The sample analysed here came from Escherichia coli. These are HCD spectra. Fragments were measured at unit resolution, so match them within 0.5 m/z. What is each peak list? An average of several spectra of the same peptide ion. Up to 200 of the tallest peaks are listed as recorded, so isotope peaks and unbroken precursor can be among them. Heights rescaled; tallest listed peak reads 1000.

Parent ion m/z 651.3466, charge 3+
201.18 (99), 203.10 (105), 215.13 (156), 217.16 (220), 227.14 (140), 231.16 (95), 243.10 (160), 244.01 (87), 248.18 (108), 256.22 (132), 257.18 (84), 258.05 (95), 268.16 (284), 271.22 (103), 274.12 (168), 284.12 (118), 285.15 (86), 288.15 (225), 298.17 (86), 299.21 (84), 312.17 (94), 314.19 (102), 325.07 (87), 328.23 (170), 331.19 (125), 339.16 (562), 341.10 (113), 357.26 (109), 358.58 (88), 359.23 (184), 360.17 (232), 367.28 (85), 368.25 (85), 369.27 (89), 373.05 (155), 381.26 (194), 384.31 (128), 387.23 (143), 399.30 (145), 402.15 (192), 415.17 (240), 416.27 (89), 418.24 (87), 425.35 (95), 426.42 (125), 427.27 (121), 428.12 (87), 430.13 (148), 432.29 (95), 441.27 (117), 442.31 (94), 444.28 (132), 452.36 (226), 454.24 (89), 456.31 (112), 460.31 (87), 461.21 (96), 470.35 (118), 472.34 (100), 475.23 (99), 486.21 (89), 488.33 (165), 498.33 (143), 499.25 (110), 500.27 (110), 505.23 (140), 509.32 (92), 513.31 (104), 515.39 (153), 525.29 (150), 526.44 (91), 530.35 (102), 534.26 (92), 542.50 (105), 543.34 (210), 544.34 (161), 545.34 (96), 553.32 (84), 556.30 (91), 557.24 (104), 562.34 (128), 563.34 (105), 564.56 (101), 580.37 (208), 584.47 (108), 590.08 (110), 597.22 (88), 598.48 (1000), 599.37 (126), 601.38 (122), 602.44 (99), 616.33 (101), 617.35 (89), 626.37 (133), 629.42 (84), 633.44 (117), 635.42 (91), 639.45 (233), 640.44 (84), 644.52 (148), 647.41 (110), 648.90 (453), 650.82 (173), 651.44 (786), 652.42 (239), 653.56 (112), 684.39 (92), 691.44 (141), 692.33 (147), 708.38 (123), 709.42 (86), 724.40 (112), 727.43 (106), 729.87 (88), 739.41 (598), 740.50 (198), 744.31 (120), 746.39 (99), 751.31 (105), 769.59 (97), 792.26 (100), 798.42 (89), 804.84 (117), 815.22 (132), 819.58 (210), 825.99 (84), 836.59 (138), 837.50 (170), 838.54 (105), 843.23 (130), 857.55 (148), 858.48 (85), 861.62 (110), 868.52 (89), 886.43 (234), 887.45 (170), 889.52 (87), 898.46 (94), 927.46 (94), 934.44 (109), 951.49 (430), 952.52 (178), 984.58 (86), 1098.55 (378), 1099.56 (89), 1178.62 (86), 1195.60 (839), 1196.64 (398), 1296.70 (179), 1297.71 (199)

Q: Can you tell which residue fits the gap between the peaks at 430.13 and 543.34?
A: The gap equals 113.21 and corresponds to leucine or isoleucine (L/I), which has a residue mass of 113.08.

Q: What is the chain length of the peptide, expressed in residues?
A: The peptide is 18 residues long.

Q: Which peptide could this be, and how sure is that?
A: GVMAALLTPFDQQQAL[Label:13C(6)]DK
Chance of being right: 99%

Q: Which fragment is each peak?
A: 288.15 b3, 359.23 b4, 381.26 y3, 430.13 b5, 452.36 y4, 525.29 b6-H2O, 543.34 b6, 562.34 y5-H2O, 580.37 y5, 598.48 y10++, 648.90 y11++, 708.38 y6, 739.41 b8-H2O, 740.50 b8-H2O isotope, 898.46 y16++, 951.49 y8, 952.52 y8 isotope, 1098.55 y9, 1099.56 y9 isotope, 1195.60 y10, 1196.64 y10 isotope, 1296.70 y11

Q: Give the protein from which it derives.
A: N-acetylneuraminate lyase (nanA, P0A6L4), residues 7 to 24.

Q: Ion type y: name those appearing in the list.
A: y3, y4, y5, y6, y8, y9, y10, y11 and y16.

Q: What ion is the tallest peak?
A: m/z 598.48 is labelled y10++, which refers to the last 10 residues (PFDQQQALDK), charge 2+.

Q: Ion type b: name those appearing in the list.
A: b3, b4, b5 and b6.